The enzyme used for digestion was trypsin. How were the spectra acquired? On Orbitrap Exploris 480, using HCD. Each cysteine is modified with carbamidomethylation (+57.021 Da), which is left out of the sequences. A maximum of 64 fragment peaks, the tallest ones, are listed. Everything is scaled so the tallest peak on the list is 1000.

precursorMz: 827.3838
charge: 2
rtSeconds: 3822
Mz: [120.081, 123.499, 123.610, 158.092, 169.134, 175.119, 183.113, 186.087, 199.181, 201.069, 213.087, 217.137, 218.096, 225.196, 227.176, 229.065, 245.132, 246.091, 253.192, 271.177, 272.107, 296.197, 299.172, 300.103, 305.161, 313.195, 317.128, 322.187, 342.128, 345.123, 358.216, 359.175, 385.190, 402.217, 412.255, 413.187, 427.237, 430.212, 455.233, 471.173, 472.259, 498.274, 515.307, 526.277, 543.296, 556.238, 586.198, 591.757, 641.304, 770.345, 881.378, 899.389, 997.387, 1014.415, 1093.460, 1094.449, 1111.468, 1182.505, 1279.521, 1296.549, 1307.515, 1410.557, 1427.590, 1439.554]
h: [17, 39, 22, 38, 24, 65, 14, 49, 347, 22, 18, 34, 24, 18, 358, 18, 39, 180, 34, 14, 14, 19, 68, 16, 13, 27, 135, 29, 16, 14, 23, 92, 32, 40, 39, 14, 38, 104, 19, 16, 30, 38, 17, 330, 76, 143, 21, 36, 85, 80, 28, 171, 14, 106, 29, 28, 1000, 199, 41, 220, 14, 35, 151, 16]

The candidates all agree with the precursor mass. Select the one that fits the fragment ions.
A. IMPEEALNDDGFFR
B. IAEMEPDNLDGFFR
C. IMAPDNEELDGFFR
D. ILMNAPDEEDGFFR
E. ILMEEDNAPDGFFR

(D)
Count of matched b and y ions: 5 for A, 4 for B, 5 for C, 17 for D and 8 for E.

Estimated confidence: very high, 99%
Matched peaks: 120.081 (immonium F) | 158.092 (y1-NH3) | 175.119 (y1) | 186.087 (NA internal) | 199.181 (a2) | 213.087 (PD internal) | 217.137 (LM-CO internal) | 218.096 (MN-CO internal) | 227.176 (b2) | 245.132 (LM internal) | 246.091 (MN internal) | 305.161 (y2-NH3) | 317.128 (MNA internal) | 322.187 (y2) | 342.128 (PDE internal) | 358.216 (b3) | 359.175 (LMN internal) | 430.212 (LMNA internal) | 455.233 (b4-NH3) | 471.173 (PDEE internal) | 472.259 (b4) | 526.277 (y4) | 543.296 (b5) | 556.238 (y9^2) | 586.198 (PDEED internal) | 591.757 (y10^2) | 641.304 (y5) | 770.345 (y6) | 881.378 (y7-H2O) | 899.389 (y7) | 997.387 (y8-NH3) | 1014.415 (y8) | 1093.460 (y9-H2O) | 1094.449 (y9-NH3) | 1111.468 (y9) | 1182.505 (y10) | 1279.521 (y11-NH3) | 1296.549 (y11) | 1410.557 (y12-NH3) | 1427.590 (y12)